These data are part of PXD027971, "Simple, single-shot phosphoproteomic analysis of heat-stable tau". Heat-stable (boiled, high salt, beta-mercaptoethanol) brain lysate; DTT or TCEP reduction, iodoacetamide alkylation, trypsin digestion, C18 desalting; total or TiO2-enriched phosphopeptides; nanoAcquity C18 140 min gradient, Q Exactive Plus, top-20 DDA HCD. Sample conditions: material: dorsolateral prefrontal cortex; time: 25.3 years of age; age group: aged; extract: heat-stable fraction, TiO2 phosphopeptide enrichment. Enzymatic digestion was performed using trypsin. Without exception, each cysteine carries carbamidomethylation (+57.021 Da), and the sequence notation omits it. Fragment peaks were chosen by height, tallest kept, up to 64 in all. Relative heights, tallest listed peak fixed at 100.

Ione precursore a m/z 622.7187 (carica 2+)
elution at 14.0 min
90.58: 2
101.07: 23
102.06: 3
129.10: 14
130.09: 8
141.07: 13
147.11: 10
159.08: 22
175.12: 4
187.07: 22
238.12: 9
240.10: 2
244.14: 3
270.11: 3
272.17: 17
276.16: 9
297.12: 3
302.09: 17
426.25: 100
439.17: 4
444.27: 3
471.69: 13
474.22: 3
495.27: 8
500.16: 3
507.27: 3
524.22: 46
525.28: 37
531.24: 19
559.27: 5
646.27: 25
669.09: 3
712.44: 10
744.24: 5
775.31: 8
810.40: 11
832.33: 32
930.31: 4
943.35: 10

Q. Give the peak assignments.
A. y1 +K = 147.11, y2 +E = 276.16, y6 = 744.24, y8 +GE = 930.31, b2 +GE = 187.07, y1-H2O = 129.10, y1-NH3 = 130.09, y4-H3PO4 = 474.22, y5-H3PO4 = 531.24, y6-H3PO4 = 646.27, y7-H3PO4 = 775.31, y8-H3PO4 = 832.33, b3-H2O = 297.12, a2 = 159.08, Imm-Q = 101.07, Imm-E = 102.06

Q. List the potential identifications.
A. GEQGEDGS[+79.9663]EEK (confidence 0.99)

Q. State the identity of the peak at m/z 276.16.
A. The peak at m/z 276.16 comes from y2, that is, the last 2 residues (EK), charge 1+.

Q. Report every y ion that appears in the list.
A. y1, y2, y6 and y8.